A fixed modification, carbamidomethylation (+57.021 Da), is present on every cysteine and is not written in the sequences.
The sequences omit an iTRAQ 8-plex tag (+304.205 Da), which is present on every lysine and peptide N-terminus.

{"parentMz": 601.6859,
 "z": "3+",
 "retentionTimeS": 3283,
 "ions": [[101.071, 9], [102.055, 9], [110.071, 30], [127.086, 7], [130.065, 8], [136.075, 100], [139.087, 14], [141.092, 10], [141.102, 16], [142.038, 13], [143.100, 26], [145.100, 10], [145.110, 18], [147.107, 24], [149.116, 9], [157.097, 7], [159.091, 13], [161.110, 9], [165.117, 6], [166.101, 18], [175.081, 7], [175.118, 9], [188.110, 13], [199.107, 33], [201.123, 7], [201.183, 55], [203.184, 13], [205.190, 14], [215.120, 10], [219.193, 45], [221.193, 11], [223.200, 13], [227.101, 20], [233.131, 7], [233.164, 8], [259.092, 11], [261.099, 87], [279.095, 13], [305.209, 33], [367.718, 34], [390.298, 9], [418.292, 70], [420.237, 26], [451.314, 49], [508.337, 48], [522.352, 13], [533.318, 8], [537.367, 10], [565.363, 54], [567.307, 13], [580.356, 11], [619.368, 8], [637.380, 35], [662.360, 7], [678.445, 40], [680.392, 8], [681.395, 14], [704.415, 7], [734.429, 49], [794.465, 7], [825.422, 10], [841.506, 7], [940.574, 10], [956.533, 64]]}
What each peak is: immonium E at 102.06, immonium Y at 136.08, int. PE-CO at 199.11, int. PE at 227.10, int. YD at 279.10, cleaved tag at 305.21, y(4)^2 at 367.72, a(1) at 390.30, b(1) at 418.29, y(1) at 451.31, y(2) at 508.34, a(2) at 537.37, b(2) at 565.36, y(3)-H2O at 619.37, y(3) at 637.38, b(3) at 678.45, y(4) at 734.43, b(4) at 841.51, b(5) at 956.53
Peptide call: LFLYDLPEGK, 99%
Modified residues: only the fixed ones
Mass error: -4.5 ppm
Bonds covered: 9 of 9
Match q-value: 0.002
Neutral mass: 1802.036 Da
Residues the ladder does not order: none

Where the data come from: The proteins underwent trypsin digestion. MS used: Q Exactive.